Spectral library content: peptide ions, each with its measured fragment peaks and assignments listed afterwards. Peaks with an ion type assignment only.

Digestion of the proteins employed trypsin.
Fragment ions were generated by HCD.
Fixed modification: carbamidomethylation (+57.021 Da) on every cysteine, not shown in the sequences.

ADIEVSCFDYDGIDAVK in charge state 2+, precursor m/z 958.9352
- peak 136.076 193 (immonium Y)
- peak 147.113 236 (y1)
- peak 187.072 161 (b2)
- peak 201.124 291 (int. DI-CO)
- peak 215.140 139 (int. IE-CO)
- peak 229.119 218 (int. DI)
- peak 243.135 469 (int. IE)
- peak 272.161 138 (a3)
- peak 286.140 178 (int. DGI)
- peak 300.156 496 (b3)
- peak 317.219 176 (y3)
- peak 358.162 178 (int. DIE)
- peak 401.207 274 (a4)
- peak 429.197 692 (b4)
- peak 432.246 380 (y4)
- peak 528.269 243 (b5)
- peak 602.352 530 (y6)
- peak 717.377 194 (y7)
- peak 880.438 344 (y8)
- peak 995.469 257 (y9)
- peak 1142.544 320 (y10)
- peak 1302.569 289 (y11)
- peak 1389.601 1000 (y12)
- peak 1488.661 301 (y13)
- peak 1489.676 302 (y13 M+1)
Probability: 99%